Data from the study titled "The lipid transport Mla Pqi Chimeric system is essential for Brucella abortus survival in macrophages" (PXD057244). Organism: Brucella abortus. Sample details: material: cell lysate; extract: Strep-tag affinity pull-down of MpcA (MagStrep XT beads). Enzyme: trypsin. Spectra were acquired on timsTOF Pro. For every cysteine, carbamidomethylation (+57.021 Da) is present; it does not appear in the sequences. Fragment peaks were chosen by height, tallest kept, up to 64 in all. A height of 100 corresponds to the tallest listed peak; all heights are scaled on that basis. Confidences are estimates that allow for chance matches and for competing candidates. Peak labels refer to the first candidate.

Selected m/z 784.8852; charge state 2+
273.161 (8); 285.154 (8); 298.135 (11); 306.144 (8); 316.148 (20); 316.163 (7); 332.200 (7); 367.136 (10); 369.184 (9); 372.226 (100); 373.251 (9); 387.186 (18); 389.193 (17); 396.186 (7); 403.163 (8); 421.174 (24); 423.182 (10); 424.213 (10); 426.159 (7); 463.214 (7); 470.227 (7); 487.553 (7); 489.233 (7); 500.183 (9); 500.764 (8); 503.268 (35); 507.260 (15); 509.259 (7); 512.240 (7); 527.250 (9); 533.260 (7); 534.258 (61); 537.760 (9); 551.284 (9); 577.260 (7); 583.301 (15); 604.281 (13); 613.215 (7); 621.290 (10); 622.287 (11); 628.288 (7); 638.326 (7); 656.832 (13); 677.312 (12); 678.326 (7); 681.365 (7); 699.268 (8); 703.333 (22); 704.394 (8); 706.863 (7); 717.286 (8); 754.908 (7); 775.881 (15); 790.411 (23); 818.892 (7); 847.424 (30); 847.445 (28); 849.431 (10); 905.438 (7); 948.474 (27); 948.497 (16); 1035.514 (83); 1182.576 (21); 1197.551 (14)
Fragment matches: {"b3-H2O": 298.135, "int AFS": 306.144, "b3": 316.148, "b4-H2O": 369.184, "y3": 372.226, "b4": 387.186, "int SDAF": 421.174, "y8++": 424.213, "y4": 503.268, "y10-H2O++": 509.259, "b5": 534.258, "b6": 621.290, "precursor-H2O++": 775.881, "y7": 790.411, "y8": 847.424, "y9": 948.474, "y10": 1035.514, "y11": 1182.576, "b12": 1197.551}
Match: LSDAFSTGSSIMPQK
Probability: 99%
PTMs: none | Theoretical neutral mass: 1567.7552 Da | Intensity explained: 55% | Backbone bonds with an ion: 8 of 14 | Source protein: Argininosuccinate lyase (argH, Q57AS3) | Location: 275-289 | Organism: Brucella abortus | Precursor neutral mass: 1567.756 Da | Order not shown by the fragments: L1-D3, S9-I11, P13-K15